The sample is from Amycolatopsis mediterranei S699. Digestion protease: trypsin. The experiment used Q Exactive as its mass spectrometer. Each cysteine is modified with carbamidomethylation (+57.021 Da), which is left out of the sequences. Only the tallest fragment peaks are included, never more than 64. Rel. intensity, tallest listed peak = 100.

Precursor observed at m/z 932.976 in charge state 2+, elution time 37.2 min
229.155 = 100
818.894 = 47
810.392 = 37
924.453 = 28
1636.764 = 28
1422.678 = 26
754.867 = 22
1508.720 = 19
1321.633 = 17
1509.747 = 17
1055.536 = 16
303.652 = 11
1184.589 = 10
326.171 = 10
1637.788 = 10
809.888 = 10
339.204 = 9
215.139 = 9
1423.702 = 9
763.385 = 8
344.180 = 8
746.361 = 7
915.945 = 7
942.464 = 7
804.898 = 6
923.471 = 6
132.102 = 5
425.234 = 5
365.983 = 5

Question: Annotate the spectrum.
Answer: 132.10 -> y1, 215.14 -> a2, 229.16 -> y2, 326.17 -> b3-H2O, 344.18 -> b3, 425.23 -> b4-H2O, 746.36 -> b13-NH3²⁺, 754.87 -> b13²⁺, 809.89 -> b14-H2O²⁺, 810.39 -> b7, 818.89 -> b14²⁺, 923.47 -> b8, 924.45 -> p-NH3²⁺, 942.46 -> y8, 1055.54 -> y9, 1184.59 -> y10, 1321.63 -> y11, 1422.68 -> y12, 1508.72 -> b13, 1636.76 -> b14

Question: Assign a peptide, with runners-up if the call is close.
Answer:
1) ELTVTHEIRNEGEQPI | 0.99

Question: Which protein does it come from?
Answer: Aldose 1-epimerase (RAM_43300, A0A9R0P693), residues 134 to 149.

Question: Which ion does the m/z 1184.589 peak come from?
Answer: m/z 1184.589 is y10: the last 10 residues (EIRNEGEQPI), charge 1+.